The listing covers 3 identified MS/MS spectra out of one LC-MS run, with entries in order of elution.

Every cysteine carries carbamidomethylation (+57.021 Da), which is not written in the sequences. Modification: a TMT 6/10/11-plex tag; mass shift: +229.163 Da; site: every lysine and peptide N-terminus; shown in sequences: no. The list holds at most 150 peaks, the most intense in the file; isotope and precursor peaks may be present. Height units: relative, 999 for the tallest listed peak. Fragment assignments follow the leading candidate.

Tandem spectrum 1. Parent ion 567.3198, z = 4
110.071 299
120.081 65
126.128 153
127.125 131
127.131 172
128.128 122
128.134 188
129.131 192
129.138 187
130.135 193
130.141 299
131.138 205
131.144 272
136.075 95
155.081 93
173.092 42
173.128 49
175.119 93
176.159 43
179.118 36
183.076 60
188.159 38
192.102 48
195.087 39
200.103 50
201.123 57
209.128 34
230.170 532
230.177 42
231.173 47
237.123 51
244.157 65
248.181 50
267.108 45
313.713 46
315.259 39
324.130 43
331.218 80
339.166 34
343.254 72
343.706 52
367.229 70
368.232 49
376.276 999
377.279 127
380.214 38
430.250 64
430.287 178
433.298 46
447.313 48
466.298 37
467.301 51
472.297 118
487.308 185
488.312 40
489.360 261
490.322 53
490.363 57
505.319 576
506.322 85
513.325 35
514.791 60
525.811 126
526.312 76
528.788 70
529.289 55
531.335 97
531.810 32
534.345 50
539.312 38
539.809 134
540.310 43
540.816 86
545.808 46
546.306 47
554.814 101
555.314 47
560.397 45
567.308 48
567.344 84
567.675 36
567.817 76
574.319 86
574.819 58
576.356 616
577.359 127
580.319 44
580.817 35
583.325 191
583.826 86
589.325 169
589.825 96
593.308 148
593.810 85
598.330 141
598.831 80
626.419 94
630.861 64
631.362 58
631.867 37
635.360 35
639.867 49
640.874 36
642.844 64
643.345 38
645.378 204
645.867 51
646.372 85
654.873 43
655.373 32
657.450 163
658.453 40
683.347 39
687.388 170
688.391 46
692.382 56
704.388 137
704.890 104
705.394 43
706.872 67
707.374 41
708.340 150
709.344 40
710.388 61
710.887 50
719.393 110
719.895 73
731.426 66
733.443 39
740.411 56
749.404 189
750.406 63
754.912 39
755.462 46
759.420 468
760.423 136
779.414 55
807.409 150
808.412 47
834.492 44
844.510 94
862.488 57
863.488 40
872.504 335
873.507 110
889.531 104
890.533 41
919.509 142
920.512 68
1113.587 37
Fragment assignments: {"376.276": "y1 +K", "489.360": "y2 +I", "626.419": "y3 +H", "313.713": "y3 2+", "755.462": "y4 +E", "343.254": "b1 +I", "472.297": "b2 +E", "635.360": "b3 +Y", "692.382": "b4 +G", "749.404": "b5 +G", "862.488": "b6 +L", "919.509": "b7 +G", "528.788": "b8 2+ +H", "593.308": "b9 2+ +E", "642.844": "b10 2+ +V", "706.872": "b11 2+ +Q", "315.259": "a1", "834.492": "a6", "324.130": "internal GHE", "110.071": "immonium H", "136.075": "immonium Y", "230.170": "tag ion", "126.128": "reporter", "127.125": "reporter", "127.131": "reporter", "128.128": "reporter", "128.134": "reporter", "129.131": "reporter", "129.138": "reporter", "130.135": "reporter", "130.141": "reporter", "131.138": "reporter", "131.144": "reporter", "231.173": "tag ion isotope", "377.279": "y1 isotope", "490.363": "y2 isotope", "529.289": "b8 2+ isotope", "593.810": "b9 2+ isotope", "643.345": "b10 2+ isotope", "707.374": "b11 2+ isotope", "750.406": "b5 isotope", "863.488": "b6 isotope", "920.512": "b7 isotope"}
Putative peptide: IEYGGLGHEVQVEHIK
Match confidence: confident, 99%

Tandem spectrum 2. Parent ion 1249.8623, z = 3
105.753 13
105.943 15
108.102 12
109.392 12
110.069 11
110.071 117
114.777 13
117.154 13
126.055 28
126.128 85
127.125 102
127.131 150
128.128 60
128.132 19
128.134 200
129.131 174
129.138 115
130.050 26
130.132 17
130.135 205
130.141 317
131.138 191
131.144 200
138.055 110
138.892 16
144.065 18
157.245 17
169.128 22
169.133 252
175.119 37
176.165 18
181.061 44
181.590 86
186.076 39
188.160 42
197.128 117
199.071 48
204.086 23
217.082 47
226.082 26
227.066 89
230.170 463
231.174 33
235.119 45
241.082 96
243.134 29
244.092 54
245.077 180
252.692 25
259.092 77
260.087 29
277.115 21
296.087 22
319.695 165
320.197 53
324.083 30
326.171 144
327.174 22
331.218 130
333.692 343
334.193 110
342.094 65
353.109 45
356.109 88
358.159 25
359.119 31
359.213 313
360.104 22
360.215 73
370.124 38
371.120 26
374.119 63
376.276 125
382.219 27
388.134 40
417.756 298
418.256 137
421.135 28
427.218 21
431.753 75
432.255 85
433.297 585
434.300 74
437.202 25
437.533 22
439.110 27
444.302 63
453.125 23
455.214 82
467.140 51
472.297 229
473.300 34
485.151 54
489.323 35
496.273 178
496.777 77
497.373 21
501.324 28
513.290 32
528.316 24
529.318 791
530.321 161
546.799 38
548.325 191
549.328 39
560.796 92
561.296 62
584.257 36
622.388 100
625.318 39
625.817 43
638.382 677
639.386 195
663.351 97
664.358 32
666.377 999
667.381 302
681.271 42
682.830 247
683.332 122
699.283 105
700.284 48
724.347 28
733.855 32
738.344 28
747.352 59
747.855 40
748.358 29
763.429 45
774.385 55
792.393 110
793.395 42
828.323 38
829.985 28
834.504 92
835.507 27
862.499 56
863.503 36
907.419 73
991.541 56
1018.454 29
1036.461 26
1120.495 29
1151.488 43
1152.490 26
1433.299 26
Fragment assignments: {"376.276": "y1 +K", "433.297": "y2 +G", "548.325": "y3 +D", "663.351": "y4 +D", "792.393": "y5 +E", "907.419": "y6 +D", "1036.461": "y7 +E", "1151.488": "y8 +D", "359.213": "b1 +E", "472.297": "b2 +L", "529.318": "b3 +G", "666.377": "b4 +H", "333.692": "b4 2+", "763.429": "b5 +P", "382.219": "b5 2+", "862.499": "b6 +V", "431.753": "b6 2+", "991.541": "b7 +E", "496.273": "b7 2+", "560.796": "b8 2+ +E", "625.318": "b9 2+ +E", "682.830": "b10 2+ +D", "747.352": "b11 2+ +E", "774.385": "y5-H2O", "1018.454": "y7-H2O", "738.344": "b11-H2O 2+", "331.218": "a1", "444.302": "a2", "501.324": "a3", "638.382": "a4", "834.504": "a6", "169.133": "internal PV-CO", "197.128": "internal PV", "199.071": "internal ES-H2O", "217.082": "internal ES", "227.066": "internal ED-H2O", "235.119": "internal HP", "241.082": "internal EE-H2O", "243.134": "internal EL", "244.092": "internal DQ", "245.077": "internal ED", "259.092": "internal EE", "260.087": "internal SGD", "326.171": "internal PVE", "342.094": "internal DDE-H2O", "356.109": "internal EED-H2O", "358.159": "internal VEE", "359.119": "internal DQD", "360.104": "internal DDE", "370.124": "internal EEE-H2O", "374.119": "internal EED", "388.134": "internal EEE", "455.214": "internal PVEE", "584.257": "internal PVEEE", "699.283": "internal PVEEED", "110.071": "immonium H", "230.170": "tag ion", "126.128": "reporter", "127.125": "reporter", "127.131": "reporter", "128.128": "reporter", "128.132": "reporter", "128.134": "reporter", "129.131": "reporter", "129.138": "reporter", "130.132": "reporter", "130.135": "reporter", "130.141": "reporter", "131.138": "reporter", "131.144": "reporter", "231.174": "tag ion isotope", "327.174": "internal PVE isotope", "334.193": "b4 2+ isotope", "360.215": "b1 isotope", "434.300": "y2 isotope", "473.300": "b2 isotope", "496.777": "b7 2+ isotope", "530.321": "b3 isotope", "549.328": "y3 isotope", "561.296": "b8 2+ isotope", "625.817": "b9 2+ isotope", "639.386": "a4 isotope", "664.358": "y4 isotope", "667.381": "b4 isotope", "683.332": "b10 2+ isotope", "700.284": "internal PVEEED isotope", "747.855": "b11 2+ isotope", "748.358": "b11 2+ 2nd isotope", "793.395": "y5 isotope", "835.507": "a6 isotope", "863.503": "b6 isotope", "1152.490": "y8 isotope"}
Putative peptide: ELGHPVEEEDELESGDQDDEDDEDEDDGK
Match confidence: confident, 99%

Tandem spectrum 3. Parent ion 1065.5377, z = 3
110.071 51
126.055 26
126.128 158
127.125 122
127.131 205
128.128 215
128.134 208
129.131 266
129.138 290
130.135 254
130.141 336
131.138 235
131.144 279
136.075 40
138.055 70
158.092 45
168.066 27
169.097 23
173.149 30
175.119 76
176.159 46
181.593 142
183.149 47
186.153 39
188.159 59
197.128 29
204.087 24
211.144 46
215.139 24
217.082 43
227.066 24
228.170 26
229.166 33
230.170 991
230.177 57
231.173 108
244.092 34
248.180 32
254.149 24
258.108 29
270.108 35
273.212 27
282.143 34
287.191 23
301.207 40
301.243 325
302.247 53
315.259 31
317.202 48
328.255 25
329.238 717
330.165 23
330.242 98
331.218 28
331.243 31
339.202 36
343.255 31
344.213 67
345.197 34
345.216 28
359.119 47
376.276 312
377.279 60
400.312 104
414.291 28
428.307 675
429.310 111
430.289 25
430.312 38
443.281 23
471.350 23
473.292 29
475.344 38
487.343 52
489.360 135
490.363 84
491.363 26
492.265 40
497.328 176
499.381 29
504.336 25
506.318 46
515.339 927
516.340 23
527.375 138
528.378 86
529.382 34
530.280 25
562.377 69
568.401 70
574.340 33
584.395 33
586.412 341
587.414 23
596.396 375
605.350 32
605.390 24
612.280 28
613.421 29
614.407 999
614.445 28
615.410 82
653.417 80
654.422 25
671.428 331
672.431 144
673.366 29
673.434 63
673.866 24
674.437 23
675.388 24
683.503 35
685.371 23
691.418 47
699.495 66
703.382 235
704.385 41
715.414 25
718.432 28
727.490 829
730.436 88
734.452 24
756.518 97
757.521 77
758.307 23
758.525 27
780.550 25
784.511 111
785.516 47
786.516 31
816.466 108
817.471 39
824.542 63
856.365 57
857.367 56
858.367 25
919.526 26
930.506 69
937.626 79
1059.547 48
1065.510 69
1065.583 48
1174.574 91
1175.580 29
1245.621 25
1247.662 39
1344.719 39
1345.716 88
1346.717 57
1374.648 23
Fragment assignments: {"376.276": "y1 +K", "475.344": "y2 +V", "562.377": "y3 +S", "691.418": "y4 +E", "317.202": "b1 +S", "473.292": "b3 +VG", "574.340": "b4 +T", "703.382": "b5 +E", "816.466": "b6 +I", "930.506": "b7 +N", "1059.547": "b8 +E", "1174.574": "b9 +D", "1245.621": "b10 +A", "1374.648": "b11 +E", "685.371": "b5-H2O", "675.388": "a5", "230.170": "tag ion", "126.128": "reporter", "127.125": "reporter", "127.131": "reporter", "128.128": "reporter", "128.134": "reporter", "129.131": "reporter", "129.138": "reporter", "130.135": "reporter", "130.141": "reporter", "131.138": "reporter", "131.144": "reporter", "231.173": "tag ion isotope", "377.279": "y1 isotope", "704.385": "b5 isotope", "817.471": "b6 isotope", "1175.580": "b9 isotope"}
Putative peptide: SVGTEINEDAEGAAASELESSNLESVK
Match confidence: fairly confident, 90%
Apparently also in the isolation window: VVVSGLPPSGSWQDLK/2 at m/z 1064.12, with b2 428.307, y2 489.360, b3 527.375, b4 614.407, b5 671.428, b6 784.511

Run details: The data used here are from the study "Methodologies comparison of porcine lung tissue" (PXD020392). The analysed material came from Sus scrofa domesticus. Sample conditions: material: lung tissue; tmt mix: control and hydrogen sulfide inhalation lung samples; fraction: fraction 4. Digestion protease: trypsin. Spectra from Orbitrap Fusion Lumos, fragmentation method HCD.